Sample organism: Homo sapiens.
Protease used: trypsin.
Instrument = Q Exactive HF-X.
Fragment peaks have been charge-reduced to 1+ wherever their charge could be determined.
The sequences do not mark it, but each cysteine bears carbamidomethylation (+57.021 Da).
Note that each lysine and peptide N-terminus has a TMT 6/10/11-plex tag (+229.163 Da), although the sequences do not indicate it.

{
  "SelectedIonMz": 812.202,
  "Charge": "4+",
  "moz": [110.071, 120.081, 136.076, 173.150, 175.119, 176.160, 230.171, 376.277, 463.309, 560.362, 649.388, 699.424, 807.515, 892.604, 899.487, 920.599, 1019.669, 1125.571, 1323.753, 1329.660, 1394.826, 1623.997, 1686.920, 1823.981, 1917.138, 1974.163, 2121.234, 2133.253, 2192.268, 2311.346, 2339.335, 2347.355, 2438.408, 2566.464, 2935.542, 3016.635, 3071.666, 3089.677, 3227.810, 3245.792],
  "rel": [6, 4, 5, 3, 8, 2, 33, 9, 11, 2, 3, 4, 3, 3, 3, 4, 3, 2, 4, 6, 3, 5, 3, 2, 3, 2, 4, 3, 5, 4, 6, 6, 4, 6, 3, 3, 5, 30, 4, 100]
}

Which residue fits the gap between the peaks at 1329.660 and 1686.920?
They sit 357.260 apart, and that matches lysine (K) with a TMT 6/10/11-plex tag (residue mass 357.258).

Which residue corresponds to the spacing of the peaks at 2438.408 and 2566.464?
With a residue mass of 128.059, glutamine (Q) matches the gap of 128.056.

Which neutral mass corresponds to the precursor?
Neutral mass = 4 × (m/z − 1.00728) = 3244.779 Da.

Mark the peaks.
y(1) +R: 175.12
y(9): 1125.57
y(11) +GF: 1329.66
y(12) +K: 1686.92
y(13) +H: 1823.98
b(3) +YGK: 807.52
b(4) +I: 920.60
b(5) +V: 1019.67
b(8) +GCS: 1323.75
b(11) +VHK: 1917.14
b(12) +G: 1974.16
b(13) +F: 2121.23
b(14) +A: 2192.27
b(15) +F: 2339.34
b(16) +V: 2438.41
b(17) +Q: 2566.46
b(21): 3071.67
a(4): 892.60
a(15): 2311.35
prec: 3245.79
imm(H): 110.07
imm(F): 120.08
imm(Y): 136.08
whole tag: 230.17

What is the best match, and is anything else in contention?
YGKIVGCSVHKGFAFVQYVNER - 0.99

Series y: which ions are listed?
y1, y9, y11, y12 and y13.

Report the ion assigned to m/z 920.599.
The peak at m/z 920.599 is b(4): the first 4 residues (YGKI), charge 1+.

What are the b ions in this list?
b3, b4, b5, b8, b11, b12, b13, b14, b15, b16, b17 and b21.

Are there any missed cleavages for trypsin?
The enzyme failed to cut after K3 and K11, giving a count of 2.